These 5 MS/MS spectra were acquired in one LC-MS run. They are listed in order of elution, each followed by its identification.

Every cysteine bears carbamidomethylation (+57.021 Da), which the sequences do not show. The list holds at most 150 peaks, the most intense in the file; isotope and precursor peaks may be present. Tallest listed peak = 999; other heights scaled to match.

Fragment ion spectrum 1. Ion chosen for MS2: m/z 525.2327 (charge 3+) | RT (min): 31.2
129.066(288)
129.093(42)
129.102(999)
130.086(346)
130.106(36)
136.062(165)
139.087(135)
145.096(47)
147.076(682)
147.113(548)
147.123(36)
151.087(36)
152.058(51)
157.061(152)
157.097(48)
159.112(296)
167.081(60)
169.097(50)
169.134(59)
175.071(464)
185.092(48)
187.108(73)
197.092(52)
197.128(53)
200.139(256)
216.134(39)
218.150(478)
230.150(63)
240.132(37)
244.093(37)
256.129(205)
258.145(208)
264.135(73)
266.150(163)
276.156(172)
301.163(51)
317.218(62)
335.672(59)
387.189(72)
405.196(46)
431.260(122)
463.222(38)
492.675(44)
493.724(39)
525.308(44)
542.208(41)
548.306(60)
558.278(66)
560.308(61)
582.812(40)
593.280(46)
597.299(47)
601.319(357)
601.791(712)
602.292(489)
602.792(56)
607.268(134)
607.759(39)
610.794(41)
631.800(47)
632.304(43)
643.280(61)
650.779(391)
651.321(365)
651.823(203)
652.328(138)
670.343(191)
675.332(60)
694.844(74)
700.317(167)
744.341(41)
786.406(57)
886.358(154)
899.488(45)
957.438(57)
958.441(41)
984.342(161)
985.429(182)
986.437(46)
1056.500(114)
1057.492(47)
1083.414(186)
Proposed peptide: SSVSSRQS(ph)DENVAK (confidence 85%) or SSVSS(ph)RQSDENVAK (confidence 10%)
Positional isomers that this scan does not fully resolve.
Modifications: phosphorylation on S8; Molecular formula: C58H101N20O29P; Theoretical neutral mass: 1572.6781 Da; Residues the ladder does not order: S5-S8
Explained peaks (best match): y(1)-H2O 129.102, y(1)-NH3 130.086, y(1)-H2O isotope 130.106, a(2) 147.076, y(1) 147.113, b(2)-H2O 157.061, y(3)²⁺ 159.112, SV-H2O internal 169.097, b(2) 175.071, SV internal 187.108, y(2)-H2O 200.139, y(4)²⁺ 216.134, y(2) 218.150, EN internal 244.093, b(3)-H2O 256.129, y(3) 317.218, y(4) 431.260, y(10)-H3PO4²⁺ 558.278, y(5) 560.308, y(11)-H3PO4²⁺ 601.791, y(11)-H3PO4²⁺ isotope 602.292, y(11)-H3PO4²⁺ 2nd isotope 602.792, y(10)²⁺ 607.268, y(11)²⁺ 650.779, y(12)-H3PO4²⁺ 651.321, y(12)-H3PO4²⁺ isotope 651.823, y(12)-H3PO4²⁺ 2nd isotope 652.328, y(6) 675.332, y(13)-H3PO4²⁺ 694.844, y(12)²⁺ 700.317

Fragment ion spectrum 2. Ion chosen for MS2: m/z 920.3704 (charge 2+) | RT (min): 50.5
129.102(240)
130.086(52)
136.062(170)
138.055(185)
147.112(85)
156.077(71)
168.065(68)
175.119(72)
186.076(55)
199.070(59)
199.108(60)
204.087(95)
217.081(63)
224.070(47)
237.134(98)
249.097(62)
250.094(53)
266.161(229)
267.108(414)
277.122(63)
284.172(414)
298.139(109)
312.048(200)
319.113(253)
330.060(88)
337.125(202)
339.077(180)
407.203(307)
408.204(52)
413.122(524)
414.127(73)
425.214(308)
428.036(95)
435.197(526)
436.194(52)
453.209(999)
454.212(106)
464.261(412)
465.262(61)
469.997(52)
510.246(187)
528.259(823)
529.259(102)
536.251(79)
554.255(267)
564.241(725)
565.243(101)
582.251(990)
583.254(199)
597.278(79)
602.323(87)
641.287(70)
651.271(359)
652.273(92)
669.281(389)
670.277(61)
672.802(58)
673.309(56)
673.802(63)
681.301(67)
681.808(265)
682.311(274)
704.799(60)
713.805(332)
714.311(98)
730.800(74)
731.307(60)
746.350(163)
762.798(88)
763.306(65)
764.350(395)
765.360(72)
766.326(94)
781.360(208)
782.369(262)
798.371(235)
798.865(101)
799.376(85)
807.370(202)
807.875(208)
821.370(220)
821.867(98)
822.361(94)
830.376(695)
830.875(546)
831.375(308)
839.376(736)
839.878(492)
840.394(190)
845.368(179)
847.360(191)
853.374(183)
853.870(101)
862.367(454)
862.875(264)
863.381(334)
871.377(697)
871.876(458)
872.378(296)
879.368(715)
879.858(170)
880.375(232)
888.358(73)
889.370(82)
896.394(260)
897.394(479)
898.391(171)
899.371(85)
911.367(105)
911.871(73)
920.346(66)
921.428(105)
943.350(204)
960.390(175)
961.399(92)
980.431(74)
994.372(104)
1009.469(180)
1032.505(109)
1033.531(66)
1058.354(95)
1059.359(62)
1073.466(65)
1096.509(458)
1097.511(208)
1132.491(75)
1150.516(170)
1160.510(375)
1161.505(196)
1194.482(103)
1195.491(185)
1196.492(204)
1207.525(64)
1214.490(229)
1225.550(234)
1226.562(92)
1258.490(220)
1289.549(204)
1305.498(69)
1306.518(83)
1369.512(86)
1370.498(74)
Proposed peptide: ESVHESIDTM(ox)S(ph)PM(ox)HK (confidence 99%)
Modifications: oxidation on M10, phosphorylation on S11 and oxidation on M13; Molecular formula: C71H115N20O31PS2; Theoretical neutral mass: 1838.7216 Da; Residues the ladder does not order: E1-S2, T9-S11, P12-M13
Explained peaks: y(1)-H2O 129.102, y(1)-NH3 130.086, y(1) 147.112, b(2)-H2O 199.070, b(2) 217.081, VH internal 237.134, HE-H2O internal 249.097, y(2)-H2O 266.161, HE internal 267.108, y(2) 284.172, b(3)-H2O 298.139, a(4) 425.214, b(4)-H2O 435.197, b(4) 453.209, b(4) isotope 454.212, y(4)-CH4SO 464.261, y(4)-CH4SO isotope 465.262, y(4)-H2O 510.246, y(4) 528.259, y(4) isotope 529.259, a(5) 554.255, b(5)-H2O 564.241, b(5)-H2O isotope 565.243, b(5) 582.251, b(5) isotope 583.254, y(5)-H3PO4 597.278, a(6) 641.287, b(6)-H2O 651.271, b(6)-H2O isotope 652.273, b(6) 669.281, y(12)-H3PO4²⁺ 713.805, y(12)-H3PO4²⁺ isotope 714.311, y(12)-CH4SO²⁺ 730.800, y(12)-CH4SO²⁺ isotope 731.307, y(12)²⁺ 762.798, y(12)²⁺ isotope 763.306, b(7)-H2O 764.350, b(7)-H2O isotope 765.360, b(7) 782.369, y(7)-H3PO4 845.368, precursor-H3PO4²⁺ 871.377, precursor-H3PO4²⁺ isotope 871.876, precursor-H3PO4²⁺ 2nd isotope 872.378, b(8) 897.394, b(8) isotope 898.391, precursor-H2O²⁺ 911.367, precursor-H2O²⁺ isotope 911.871, y(7) 943.350, y(8)-H3PO4 960.390, y(8)-H3PO4 isotope 961.399, b(9)-H2O 980.431, y(8)-CH4SO 994.372, y(8) 1058.354, y(8) isotope 1059.359, y(9)-H3PO4 1073.466, y(10)-H3PO4 1160.510, y(10)-H3PO4 isotope 1161.505, y(10)-CH4SO 1194.482, b(11)-H3PO4 1214.490, y(10) 1258.490, y(11)-H3PO4 1289.549, y(11)-H2O 1369.512, y(11)-NH3 1370.498

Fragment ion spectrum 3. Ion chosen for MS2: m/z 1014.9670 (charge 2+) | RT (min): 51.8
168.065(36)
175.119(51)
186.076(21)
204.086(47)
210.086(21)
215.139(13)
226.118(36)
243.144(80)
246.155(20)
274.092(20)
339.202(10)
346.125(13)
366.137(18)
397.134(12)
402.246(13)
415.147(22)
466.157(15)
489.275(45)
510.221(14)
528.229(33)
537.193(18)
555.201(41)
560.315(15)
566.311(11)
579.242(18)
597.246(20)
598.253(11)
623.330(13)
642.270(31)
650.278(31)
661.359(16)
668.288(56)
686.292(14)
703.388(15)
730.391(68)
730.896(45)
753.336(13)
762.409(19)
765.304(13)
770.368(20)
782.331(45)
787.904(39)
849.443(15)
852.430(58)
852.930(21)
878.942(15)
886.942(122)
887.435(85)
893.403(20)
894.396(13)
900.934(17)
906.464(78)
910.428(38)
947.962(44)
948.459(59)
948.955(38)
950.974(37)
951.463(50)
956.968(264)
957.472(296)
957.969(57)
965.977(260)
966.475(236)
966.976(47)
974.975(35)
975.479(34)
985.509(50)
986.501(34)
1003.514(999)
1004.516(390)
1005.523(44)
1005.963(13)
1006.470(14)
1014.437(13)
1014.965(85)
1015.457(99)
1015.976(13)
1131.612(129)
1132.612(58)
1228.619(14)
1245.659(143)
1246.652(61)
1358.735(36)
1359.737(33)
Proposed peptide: ASS(ph)EDTLNKPGSTTASGVAR (confidence 90%) or AS(ph)SEDTLNKPGSTTASGVAR (confidence 5%)
Positional isomers that this scan does not fully resolve.
Modifications: phosphorylation on S3; Molecular formula: C78H134N25O36P; Theoretical neutral mass: 2027.9161 Da; Residues the ladder does not order: A1-S3, G17-V18
Explained peaks (best match): y(1) 175.119, TL internal 215.139, NK internal 243.144, y(2) 246.155, EDT internal 346.125, y(4) 402.246, y(5) 489.275, y(6) 560.315, y(12)²⁺ 566.311, y(13)²⁺ 623.330, y(7) 661.359, b(7)-H3PO4 686.292, y(15)²⁺ 730.391, y(15)²⁺ isotope 730.896, y(8) 762.409, y(16)²⁺ 787.904, y(9) 849.443, y(17)²⁺ 852.430, y(17)²⁺ isotope 852.930, y(18)-H3PO4²⁺ 886.942, y(10) 906.464, precursor-H3PO4²⁺ 965.977, precursor-H3PO4²⁺ isotope 966.475, precursor-H3PO4²⁺ 2nd isotope 966.976, y(11)-H2O 985.509, y(11) 1003.514, y(11) isotope 1004.516, y(11) 2nd isotope 1005.523, precursor-H2O²⁺ 1005.963, precursor-H2O²⁺ isotope 1006.470, precursor²⁺ 1014.965, y(12) 1131.612, y(12) isotope 1132.612, y(13)-NH3 1228.619, y(13) 1245.659, y(13) isotope 1246.652, y(14) 1358.735, y(14) isotope 1359.737

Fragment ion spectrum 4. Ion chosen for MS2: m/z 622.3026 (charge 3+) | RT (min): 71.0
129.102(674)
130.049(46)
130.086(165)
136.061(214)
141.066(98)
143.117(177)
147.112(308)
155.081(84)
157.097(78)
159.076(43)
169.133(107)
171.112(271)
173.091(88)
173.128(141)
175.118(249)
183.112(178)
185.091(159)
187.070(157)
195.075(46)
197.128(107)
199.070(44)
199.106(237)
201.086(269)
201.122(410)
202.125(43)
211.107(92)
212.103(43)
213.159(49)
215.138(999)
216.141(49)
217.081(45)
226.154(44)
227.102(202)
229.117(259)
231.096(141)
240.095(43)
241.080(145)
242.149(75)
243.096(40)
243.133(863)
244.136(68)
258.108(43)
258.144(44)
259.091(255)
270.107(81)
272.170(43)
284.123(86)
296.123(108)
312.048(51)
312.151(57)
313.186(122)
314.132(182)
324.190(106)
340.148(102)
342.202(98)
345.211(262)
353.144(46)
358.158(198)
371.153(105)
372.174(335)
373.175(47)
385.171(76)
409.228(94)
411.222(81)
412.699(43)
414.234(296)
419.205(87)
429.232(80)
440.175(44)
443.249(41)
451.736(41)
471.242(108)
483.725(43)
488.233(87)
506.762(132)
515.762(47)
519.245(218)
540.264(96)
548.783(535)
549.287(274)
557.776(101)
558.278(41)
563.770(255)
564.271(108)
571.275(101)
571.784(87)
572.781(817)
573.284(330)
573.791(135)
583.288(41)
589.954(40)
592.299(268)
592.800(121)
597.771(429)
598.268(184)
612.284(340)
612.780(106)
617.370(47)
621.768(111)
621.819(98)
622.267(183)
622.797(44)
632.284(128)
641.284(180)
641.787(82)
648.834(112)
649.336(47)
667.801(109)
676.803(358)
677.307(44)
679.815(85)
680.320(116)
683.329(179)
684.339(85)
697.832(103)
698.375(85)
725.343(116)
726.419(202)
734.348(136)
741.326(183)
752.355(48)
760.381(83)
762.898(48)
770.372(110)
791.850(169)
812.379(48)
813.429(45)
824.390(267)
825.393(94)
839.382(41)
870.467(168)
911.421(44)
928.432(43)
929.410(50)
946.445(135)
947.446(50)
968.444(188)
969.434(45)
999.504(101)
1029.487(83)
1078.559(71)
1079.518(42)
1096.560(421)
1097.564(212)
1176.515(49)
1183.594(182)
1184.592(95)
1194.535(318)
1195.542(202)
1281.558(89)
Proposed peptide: IEEVLSPEGSPSKS(ph)PTK (confidence 95%)
Modifications: phosphorylation on S14; Molecular formula: C77H130N19O32P; Theoretical neutral mass: 1863.8867 Da; Residues the ladder does not order: I1-E2, P7-E8, P11-S14, P15-T16
Explained peaks: y(1)-H2O 129.102, y(1)-NH3 130.086, y(1) 147.112, a(2) 215.138, a(2) isotope 216.141, b(2) 243.133, b(2) isotope 244.136, PEG internal 284.123, SPE-H2O internal 296.123, PSK internal 313.186, SPE internal 314.132, EVL-H2O internal 324.190, EEV-H2O internal 340.148, EVL internal 342.202, y(3) 345.211, EEV internal 358.158, SPEG internal 371.153, b(3) 372.174, b(3) isotope 373.175, y(7)²⁺ 412.699, y(4)-H3PO4 414.234, EVLS internal 429.232, a(4) 443.249, b(4) 471.242, y(11)-H3PO4²⁺ 548.783, y(11)-H3PO4²⁺ isotope 549.287, y(12)-H3PO4²⁺ 592.299, y(12)-H3PO4²⁺ isotope 592.800, y(11)²⁺ 597.771, y(11)²⁺ isotope 598.268, y(12)-H2O²⁺ 632.284, y(12)²⁺ 641.284, y(12)²⁺ isotope 641.787, y(13)-H3PO4²⁺ 648.834, y(13)-H3PO4²⁺ isotope 649.336, y(13)²⁺ 697.832, y(14)-H3PO4²⁺ 698.375, y(7)-H3PO4 726.419, b(15)-H3PO4²⁺ 760.381, y(15)-H3PO4²⁺ 762.898, y(7) 824.390, y(7) isotope 825.393, y(9)-H3PO4 870.467, y(8) 911.421, y(9) 968.444, y(10)-H3PO4 999.504, y(11)-H3PO4 1096.560, y(11)-H3PO4 isotope 1097.564, y(11)-H2O 1176.515, y(12)-H3PO4 1183.594, y(12)-H3PO4 isotope 1184.592, y(11) 1194.535, y(11) isotope 1195.542, y(12) 1281.558

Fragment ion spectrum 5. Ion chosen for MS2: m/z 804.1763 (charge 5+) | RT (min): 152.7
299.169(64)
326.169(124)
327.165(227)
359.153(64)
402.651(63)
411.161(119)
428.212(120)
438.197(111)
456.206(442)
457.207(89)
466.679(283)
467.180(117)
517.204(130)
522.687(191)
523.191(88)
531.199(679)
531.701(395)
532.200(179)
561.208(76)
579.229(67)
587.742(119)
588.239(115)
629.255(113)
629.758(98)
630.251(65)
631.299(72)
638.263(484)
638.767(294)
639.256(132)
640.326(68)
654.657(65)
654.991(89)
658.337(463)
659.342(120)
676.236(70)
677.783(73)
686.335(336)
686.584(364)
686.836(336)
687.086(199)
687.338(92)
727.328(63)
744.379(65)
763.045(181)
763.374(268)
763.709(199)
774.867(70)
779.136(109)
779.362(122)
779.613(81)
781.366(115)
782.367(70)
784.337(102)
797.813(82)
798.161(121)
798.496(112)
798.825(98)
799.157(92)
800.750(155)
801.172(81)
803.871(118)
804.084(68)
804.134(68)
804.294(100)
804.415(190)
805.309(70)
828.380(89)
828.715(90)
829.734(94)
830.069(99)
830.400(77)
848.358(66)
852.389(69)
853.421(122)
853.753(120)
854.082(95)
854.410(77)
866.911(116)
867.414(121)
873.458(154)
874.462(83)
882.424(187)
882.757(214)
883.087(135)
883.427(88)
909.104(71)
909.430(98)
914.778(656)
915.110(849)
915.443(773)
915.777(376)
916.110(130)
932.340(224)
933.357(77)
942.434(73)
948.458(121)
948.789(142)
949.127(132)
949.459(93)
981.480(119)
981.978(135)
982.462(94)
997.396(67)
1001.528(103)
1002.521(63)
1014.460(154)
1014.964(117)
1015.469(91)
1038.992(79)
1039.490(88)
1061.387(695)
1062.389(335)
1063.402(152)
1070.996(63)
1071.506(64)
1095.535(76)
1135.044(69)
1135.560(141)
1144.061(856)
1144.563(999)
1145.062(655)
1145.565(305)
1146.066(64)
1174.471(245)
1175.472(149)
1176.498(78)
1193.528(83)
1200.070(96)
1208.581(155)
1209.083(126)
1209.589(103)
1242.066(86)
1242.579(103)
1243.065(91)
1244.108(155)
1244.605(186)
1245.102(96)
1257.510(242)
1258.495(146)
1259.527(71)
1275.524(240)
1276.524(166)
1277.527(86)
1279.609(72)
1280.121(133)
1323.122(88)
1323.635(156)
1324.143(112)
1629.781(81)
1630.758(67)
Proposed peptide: M(ox)EFHDQQELTPSAAEPLDTKEEESEKQSKPGEDLK (confidence 98%)
Modifications: oxidation on M1; Molecular formula: C169H266N44O67S; Theoretical neutral mass: 4015.8481 Da; Residues the ladder does not order: M1-H4, T19-K20, E21-K26, S28-K29, P30-K35
Explained peaks: PLD internal 326.169, PSAA internal 327.165, SAAE internal 359.153, b(6)²⁺ 402.651, PSAAE internal 456.206, PSAAE internal isotope 457.207, b(7)²⁺ 466.679, b(7)²⁺ isotope 467.180, b(8)-NH3²⁺ 522.687, b(8)-NH3²⁺ isotope 523.191, b(8)²⁺ 531.199, b(8)²⁺ isotope 531.701, b(8)²⁺ 2nd isotope 532.200, b(4) 561.208, b(9)-NH3²⁺ 579.229, b(9)²⁺ 587.742, b(9)²⁺ isotope 588.239, b(10)-H2O²⁺ 629.255, b(10)-H2O²⁺ isotope 629.758, b(10)²⁺ 638.263, b(10)²⁺ isotope 638.767, y(6)-H2O 640.326, y(17)³⁺ 654.657, y(17)³⁺ isotope 654.991, y(6) 658.337, y(6) isotope 659.342, b(5) 676.236, b(11)-H2O²⁺ 677.783, y(20)³⁺ 763.045, y(20)³⁺ isotope 763.374, y(20)³⁺ 2nd isotope 763.709, y(22)³⁺ 829.734, y(22)³⁺ isotope 830.069, y(22)³⁺ 2nd isotope 830.400, y(23)³⁺ 853.421, y(23)³⁺ isotope 853.753, y(23)³⁺ 2nd isotope 854.082, y(23)³⁺ 3rd isotope 854.410, y(15)²⁺ 866.911, y(15)²⁺ isotope 867.414, y(8) 873.458, y(8) isotope 874.462, y(24)³⁺ 882.424, y(24)³⁺ isotope 882.757, y(24)³⁺ 2nd isotope 883.087, y(24)³⁺ 3rd isotope 883.427, y(25)³⁺ 914.778, y(25)³⁺ isotope 915.110, y(25)³⁺ 2nd isotope 915.443, y(25)³⁺ 3rd isotope 915.777, b(7) 932.340, y(26)³⁺ 948.458, y(26)³⁺ isotope 948.789, y(26)³⁺ 2nd isotope 949.127, y(26)³⁺ 3rd isotope 949.459, y(17)²⁺ 981.480, y(17)²⁺ isotope 981.978, b(8)-CH4SO 997.396, y(9) 1001.528, y(18)²⁺ 1038.992, y(18)²⁺ isotope 1039.490, b(8) 1061.387, b(8) isotope 1062.389, y(19)²⁺ 1095.535, y(20)-H2O²⁺ 1135.044, y(20)-NH3²⁺ 1135.560, y(20)²⁺ 1144.061, y(20)²⁺ isotope 1144.563, y(20)²⁺ 2nd isotope 1145.062, y(20)²⁺ 3rd isotope 1145.565, b(9) 1174.471, b(9) isotope 1175.472, y(21)-NH3²⁺ 1200.070, y(21)²⁺ 1208.581, y(21)²⁺ isotope 1209.083, y(21)²⁺ 2nd isotope 1209.589, y(22)²⁺ 1244.108, y(22)²⁺ isotope 1244.605, y(22)²⁺ 2nd isotope 1245.102, b(10)-H2O 1257.510, b(10)-NH3 1258.495, b(10) 1275.524, b(10) isotope 1276.524, b(10) 2nd isotope 1277.527, y(23)²⁺ 1279.609, y(23)²⁺ isotope 1280.121, y(24)²⁺ 1323.122, y(24)²⁺ isotope 1323.635, y(24)²⁺ 2nd isotope 1324.143

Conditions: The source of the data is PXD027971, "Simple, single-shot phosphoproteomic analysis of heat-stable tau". The study's record names Macaca mulatta and Rattus norvegicus. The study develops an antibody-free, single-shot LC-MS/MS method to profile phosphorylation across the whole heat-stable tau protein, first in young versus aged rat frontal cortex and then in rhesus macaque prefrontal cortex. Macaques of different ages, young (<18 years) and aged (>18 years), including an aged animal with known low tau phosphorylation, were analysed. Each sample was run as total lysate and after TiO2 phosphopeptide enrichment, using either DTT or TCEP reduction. The sample: material: dorsolateral prefrontal cortex; time: 15.5 years of age; age group: young; extract: heat-stable fraction, TiO2 phosphopeptide enrichment. Protein digestion was performed with trypsin. Data were collected on Q Exactive.